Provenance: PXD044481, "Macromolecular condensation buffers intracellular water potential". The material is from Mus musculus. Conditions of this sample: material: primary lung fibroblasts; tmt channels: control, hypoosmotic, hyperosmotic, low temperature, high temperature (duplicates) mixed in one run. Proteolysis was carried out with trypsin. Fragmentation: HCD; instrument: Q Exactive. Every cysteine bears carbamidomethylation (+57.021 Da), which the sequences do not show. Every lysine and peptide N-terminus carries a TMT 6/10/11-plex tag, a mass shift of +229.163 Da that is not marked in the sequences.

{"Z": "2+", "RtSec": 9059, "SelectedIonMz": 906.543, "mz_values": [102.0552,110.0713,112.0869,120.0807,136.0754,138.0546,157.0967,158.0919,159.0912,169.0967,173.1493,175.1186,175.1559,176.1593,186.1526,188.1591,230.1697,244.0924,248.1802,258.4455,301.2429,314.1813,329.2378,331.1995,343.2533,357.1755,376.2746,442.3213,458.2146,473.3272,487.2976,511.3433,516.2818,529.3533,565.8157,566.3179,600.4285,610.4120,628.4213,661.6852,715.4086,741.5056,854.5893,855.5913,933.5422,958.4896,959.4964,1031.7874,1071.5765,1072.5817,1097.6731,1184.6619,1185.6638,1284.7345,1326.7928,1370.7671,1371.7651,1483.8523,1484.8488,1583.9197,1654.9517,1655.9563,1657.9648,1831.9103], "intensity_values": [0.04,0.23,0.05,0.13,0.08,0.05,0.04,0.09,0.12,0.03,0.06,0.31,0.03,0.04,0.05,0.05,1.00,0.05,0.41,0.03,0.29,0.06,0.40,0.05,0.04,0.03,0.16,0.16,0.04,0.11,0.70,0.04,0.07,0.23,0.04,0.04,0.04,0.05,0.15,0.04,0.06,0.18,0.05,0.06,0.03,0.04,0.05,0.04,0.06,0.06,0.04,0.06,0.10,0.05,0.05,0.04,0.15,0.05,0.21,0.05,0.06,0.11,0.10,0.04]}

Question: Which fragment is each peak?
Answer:
- y1 +R, 175.1186
- y5, 487.2976
- y7 +LD, 715.4086
- y9 +NE, 958.4896
- y10 +L, 1071.5765
- y11 +L, 1184.6619
- y13 +SV, 1370.7671
- y14 +L, 1483.8523
- b1 +V, 329.2378
- b2 +L, 442.3213
- b3 +S, 529.3533
- b4 +V, 628.4213
- b5 +L, 741.5056
- b6 +L, 854.5893
- b8 +NE, 1097.6731
- y1-NH3, 158.0919
- y3-NH3, 314.1813
- b3-H2O, 511.3433
- b4-H2O, 610.4120
- a1, 301.2429
- a4, 600.4285
- GV internal, 157.0967
- NE internal, 244.0924
- LNE internal, 357.1755
- imm E, 102.0552
- imm R-NH3, 112.0869
- cleaved tag, 230.1697
- y10 iso1, 1072.5817

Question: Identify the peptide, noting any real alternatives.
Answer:
- VLSVLLNELDGVGVR | confident, 99%

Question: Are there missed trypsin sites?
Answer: No missed sites.

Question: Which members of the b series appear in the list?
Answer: b1, b2, b3, b4, b5, b6 and b8.

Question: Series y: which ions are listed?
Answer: y1, y5, y7, y9, y10, y11, y13 and y14.

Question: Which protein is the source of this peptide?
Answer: ATPase family gene 2 protein homolog B (Afg2b, A0A7N9VSG0), residues 581 to 595.